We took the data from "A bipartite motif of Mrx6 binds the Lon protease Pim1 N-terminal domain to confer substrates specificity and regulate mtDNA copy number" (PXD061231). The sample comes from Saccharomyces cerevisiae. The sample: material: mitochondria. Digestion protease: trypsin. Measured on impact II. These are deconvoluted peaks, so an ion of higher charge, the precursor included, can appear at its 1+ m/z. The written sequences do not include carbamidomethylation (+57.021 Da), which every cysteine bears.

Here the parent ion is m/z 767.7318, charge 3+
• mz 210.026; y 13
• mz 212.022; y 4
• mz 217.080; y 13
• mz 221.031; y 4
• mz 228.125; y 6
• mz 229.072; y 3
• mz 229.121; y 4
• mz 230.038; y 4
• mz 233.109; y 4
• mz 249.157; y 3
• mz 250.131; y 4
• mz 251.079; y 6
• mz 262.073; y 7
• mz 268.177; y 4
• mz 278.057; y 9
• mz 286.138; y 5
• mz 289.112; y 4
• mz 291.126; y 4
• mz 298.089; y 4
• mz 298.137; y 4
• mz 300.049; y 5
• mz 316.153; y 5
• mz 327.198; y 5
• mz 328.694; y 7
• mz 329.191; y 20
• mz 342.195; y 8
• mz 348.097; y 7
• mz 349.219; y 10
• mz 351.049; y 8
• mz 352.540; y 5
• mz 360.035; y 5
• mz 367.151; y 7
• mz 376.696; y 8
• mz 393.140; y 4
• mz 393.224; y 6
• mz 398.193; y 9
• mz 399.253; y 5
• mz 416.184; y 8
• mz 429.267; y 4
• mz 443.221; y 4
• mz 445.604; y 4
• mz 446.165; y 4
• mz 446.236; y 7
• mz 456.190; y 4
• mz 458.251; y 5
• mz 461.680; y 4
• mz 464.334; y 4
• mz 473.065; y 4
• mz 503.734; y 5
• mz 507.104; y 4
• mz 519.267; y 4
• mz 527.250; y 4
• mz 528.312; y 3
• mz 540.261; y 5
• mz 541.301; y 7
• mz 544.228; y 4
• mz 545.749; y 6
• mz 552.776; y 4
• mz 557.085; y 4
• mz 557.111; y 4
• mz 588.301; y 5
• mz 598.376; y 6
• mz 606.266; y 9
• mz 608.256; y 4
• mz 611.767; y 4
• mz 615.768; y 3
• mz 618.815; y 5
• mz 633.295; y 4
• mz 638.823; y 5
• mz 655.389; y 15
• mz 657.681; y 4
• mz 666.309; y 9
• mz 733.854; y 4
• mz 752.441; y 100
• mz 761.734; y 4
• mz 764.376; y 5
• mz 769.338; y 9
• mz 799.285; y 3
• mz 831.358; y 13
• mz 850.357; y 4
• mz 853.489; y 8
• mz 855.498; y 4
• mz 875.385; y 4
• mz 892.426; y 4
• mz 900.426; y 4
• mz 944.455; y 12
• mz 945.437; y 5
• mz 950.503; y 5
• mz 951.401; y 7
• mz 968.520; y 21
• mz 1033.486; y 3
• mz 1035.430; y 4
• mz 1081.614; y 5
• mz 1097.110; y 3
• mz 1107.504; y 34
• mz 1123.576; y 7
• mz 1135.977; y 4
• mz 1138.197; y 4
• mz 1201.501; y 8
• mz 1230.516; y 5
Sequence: NTESRNEIYLIDTPGIGVPGR
Probability correct: 0.99
Mods: none
Elemental formula: C99H161N29O34
Monoisotopic mass: 2300.1761 Da
Error: -1.1 ppm
Share of listed intensity explained: 38%
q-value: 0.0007
Neutral mass: 2300.174 Da
Residues the ladder does not order: N1-E7, I16-V18, P19-R21
Assigned peaks: 329.191 y3, 598.376 y6, 655.389 y7, 752.441 y8, 853.489 y9, 968.520 y10, 1081.614 y11, 541.301 y11(2+), 831.358 b7, 416.184 b7(2+), 944.455 b8, 1107.504 b9, 950.503 y10-H2O, 545.749 b9-NH3(2+), 761.734 precursor-H2O(3+)